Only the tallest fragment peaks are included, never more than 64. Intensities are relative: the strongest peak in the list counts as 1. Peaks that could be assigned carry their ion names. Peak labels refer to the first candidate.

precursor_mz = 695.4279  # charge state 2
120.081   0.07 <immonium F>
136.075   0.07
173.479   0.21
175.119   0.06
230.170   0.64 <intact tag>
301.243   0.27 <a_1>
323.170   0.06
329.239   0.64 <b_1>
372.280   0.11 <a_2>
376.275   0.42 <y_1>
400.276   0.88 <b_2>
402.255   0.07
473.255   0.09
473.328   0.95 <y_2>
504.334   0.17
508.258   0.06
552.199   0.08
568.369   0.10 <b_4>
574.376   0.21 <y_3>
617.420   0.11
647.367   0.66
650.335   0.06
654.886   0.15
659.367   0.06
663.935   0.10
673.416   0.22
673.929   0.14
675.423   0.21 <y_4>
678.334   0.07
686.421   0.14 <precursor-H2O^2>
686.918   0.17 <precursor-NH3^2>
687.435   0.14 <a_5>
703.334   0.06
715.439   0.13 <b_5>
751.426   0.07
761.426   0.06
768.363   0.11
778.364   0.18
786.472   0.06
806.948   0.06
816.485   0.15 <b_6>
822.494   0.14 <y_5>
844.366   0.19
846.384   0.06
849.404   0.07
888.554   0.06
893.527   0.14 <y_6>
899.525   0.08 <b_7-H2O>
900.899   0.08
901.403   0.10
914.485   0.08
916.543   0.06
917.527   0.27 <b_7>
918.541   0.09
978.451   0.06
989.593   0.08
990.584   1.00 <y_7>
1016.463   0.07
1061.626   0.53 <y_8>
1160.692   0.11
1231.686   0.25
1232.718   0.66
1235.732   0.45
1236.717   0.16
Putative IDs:
#1 [TMT6plex]-VAPAFTTPK[TMT6plex] - high, 99%
Formula: C60[13C]8H110N12[15N]2O16 | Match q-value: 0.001 | Protein: Pherophorin domain-containing protein (CHLRE_17g717850v5, A0A2K3CQ34) | Location: 110-118 | Stretches of unproven order: none

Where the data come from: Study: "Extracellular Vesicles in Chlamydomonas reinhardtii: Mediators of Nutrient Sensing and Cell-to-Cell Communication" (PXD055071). The sample material stems from Chlamydomonas reinhardtii. Conditions of this sample: material: extracellular vesicles from culture medium. The enzyme used for digestion was trypsin. MS instrument: Orbitrap Fusion | fragmentation: HCD.